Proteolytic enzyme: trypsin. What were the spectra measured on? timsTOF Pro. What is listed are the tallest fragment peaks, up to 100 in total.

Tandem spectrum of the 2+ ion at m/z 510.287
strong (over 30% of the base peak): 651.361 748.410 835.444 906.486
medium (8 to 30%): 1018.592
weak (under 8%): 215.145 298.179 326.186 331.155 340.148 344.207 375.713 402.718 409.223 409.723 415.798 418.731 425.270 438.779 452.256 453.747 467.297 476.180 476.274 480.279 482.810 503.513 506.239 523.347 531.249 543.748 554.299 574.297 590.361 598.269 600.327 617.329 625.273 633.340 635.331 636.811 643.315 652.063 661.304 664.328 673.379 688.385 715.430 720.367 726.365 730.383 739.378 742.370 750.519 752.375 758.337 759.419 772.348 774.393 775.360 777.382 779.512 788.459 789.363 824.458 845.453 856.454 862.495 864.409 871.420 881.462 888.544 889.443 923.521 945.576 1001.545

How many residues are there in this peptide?
9 residues.

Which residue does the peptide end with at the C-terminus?
Arginine, i.e. R.

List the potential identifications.
LASPPEHLR
Conf.: 0.99
Competing matches: -

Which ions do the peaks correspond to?
y6 at 748.410, y5 at 651.361, y7 at 835.444, y8 at 906.486, y3 at 425.270, y4 at 554.299, y5++ at 326.186, b8 at 845.453, y8-NH3 at 889.443, y5-H2O at 633.340, y8++ at 453.747, y7-H2O++ at 409.223

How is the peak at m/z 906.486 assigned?
The signal at m/z 906.486 corresponds to y8, namely the last 8 residues (ASPPEHLR), charge 1+.

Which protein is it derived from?
Annexin (Annexin) Family (AM587_10009656, A0A0W8CHU2), residues 208 to 216 (shared; other genes: 2).